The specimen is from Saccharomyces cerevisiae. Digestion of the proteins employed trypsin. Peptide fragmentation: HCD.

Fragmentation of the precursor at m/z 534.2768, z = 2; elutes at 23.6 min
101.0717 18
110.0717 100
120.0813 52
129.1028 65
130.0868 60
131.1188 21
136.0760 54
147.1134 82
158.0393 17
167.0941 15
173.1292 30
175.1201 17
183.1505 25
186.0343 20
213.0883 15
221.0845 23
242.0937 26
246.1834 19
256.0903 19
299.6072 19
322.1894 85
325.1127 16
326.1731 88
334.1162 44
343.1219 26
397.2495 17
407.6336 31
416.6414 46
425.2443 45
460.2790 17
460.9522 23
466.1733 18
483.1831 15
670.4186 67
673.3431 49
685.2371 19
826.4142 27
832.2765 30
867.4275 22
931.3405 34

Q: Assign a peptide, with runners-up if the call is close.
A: SLGHHVDFR [98%]

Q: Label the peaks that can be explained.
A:
imm(H): 110.07
imm(F): 120.08
a2: 173.13
y1: 175.12
y2: 322.19
y5: 673.34
y7: 867.43

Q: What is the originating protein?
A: Heat shock protein 78, mitochondrial (HSP78, P33416), residues 638 to 646.